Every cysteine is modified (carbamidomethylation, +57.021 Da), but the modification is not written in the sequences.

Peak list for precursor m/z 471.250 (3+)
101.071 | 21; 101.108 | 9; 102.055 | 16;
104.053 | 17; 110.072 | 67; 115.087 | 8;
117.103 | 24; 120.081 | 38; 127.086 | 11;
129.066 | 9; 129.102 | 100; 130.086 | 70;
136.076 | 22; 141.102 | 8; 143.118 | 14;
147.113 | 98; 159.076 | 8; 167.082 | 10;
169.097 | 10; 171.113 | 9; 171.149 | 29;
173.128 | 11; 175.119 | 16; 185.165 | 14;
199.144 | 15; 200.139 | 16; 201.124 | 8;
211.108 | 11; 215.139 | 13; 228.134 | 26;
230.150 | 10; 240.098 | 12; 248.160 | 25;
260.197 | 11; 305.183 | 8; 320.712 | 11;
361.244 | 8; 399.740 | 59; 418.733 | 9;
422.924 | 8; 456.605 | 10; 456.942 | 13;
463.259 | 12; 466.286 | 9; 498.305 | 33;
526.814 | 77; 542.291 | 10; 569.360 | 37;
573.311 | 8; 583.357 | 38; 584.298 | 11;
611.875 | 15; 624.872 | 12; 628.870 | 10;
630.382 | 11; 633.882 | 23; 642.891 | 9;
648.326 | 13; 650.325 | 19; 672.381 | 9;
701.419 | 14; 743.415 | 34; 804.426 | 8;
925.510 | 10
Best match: VQQMAEQVHTLK, probability 0.99
PTMs: none
Formula: C60H102N18O19S
Monoisotopic mass: 1410.7289 Da
Explained intensity: 42%
Cleavages seen: 6 of 11
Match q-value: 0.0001
Organism: Mus musculus
Neutral mass: 1410.728 Da
Annotation: 101.071 [imm. Q] | 101.108 [imm. K] | 102.055 [imm. E] | 104.053 [imm. M] | 110.072 [imm. H] | 129.102 [y_1-H2O] | 130.086 [y_1-NH3] | 147.113 [y_1] | 200.139 [a_2] | 211.108 [b_2-NH3] | 228.134 [b_2] | 260.197 [y_2] | 361.244 [y_3] | 418.733 [y_7-H2O++] | 463.259 [y_8++] | 498.305 [y_4] | 584.298 [y_10-NH3++] | 648.326 [y_11-NH3++] | 925.510 [y_8]

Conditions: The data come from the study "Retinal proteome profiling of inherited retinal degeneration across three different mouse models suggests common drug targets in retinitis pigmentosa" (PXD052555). The material is from Mus musculus. The sample: material: retina; genotype: wild type; health: healthy; time: postnatal day 38; setting: dark rearing to postnatal day 28, then cyclic light rearing for 9 days; sex: female. Enzymatic digestion was performed using trypsin. Instrument: Q Exactive (fragmentation by HCD).